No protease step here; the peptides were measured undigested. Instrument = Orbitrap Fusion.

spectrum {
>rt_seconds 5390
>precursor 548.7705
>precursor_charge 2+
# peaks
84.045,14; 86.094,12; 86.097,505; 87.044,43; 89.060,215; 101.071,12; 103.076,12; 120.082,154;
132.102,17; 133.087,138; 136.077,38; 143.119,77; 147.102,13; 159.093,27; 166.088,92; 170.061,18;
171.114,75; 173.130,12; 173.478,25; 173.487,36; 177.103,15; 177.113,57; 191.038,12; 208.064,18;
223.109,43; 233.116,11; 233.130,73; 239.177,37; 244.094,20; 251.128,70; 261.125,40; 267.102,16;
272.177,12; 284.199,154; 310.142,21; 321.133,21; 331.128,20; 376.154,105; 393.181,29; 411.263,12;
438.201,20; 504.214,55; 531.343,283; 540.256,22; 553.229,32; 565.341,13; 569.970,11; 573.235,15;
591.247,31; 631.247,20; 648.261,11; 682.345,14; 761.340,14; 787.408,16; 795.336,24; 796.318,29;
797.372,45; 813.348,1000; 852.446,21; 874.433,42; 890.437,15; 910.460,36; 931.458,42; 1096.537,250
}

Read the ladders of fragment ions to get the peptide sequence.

The precursor's neutral mass is 1095.526 Da, given m/z 548.7705 and charge 2+.

y ions: C-terminus first, starting mass water plus a proton (19.018):
y1 166.088: +147.070 = F
y2 223.109: +57.021 = G
y3 310.142: +87.033 = S
y4 438.201: +128.059 = Q
y5 553.229: +115.028 = D
y7 813.348: +260.119 = a gap that may be L/I + M(+15.99), or P + Y (this step gives no order)
Subtracting the last y ion from MH+: 283.19 = a stretch that the mass alone does not identify

b-ion ladder, read starting at the N-terminus, from a single proton (1.007):
b2 171.114: +170.107 = a gap that may be A + V, or G + L/I (this step gives no order)
b3 284.199: +113.085 = L/I
b? 787.408: +503.209 = a stretch that the mass alone does not identify
b? 874.433: +87.025 = S
b? 931.458: +57.025 = G
What is left from the last b ion to MH+ less water: 147.07 = F

Putting the steps together: {170.107}L{260.119}DQSGF. This is not a full sequence. L is written for L/I.

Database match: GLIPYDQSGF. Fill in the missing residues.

The gap of 170.107 is GL, calculated 170.106.
The gap of 260.119 is PY, calculated 260.116.
Its calculated mass is 1095.524 Da, and the precursor gives 1095.526.

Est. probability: 99%
Fragment ions:
m/z 84.045: imm(Q-NH3)
m/z 86.097: imm(L/I)
m/z 101.071: imm(Q)
m/z 120.082: imm(F)
m/z 136.077: imm(Y)
m/z 143.119: a2
m/z 166.088: y1
m/z 171.114: b2
m/z 223.109: y2
m/z 233.130: internal-PY-CO
m/z 244.094: internal-DQ
m/z 261.125: internal-PY
m/z 284.199: b3
m/z 310.142: y3
m/z 331.128: internal-DQS
m/z 376.154: internal-PYD
m/z 438.201: y4
m/z 504.214: internal-PYDQ
m/z 540.256: precursor-NH3++
m/z 553.229: y5
m/z 591.247: internal-PYDQS
m/z 787.408: b7
m/z 795.336: y7-H2O
m/z 796.318: y7-NH3
m/z 813.348: y7
m/z 874.433: b8
m/z 931.458: b9
m/z 1096.537: precursor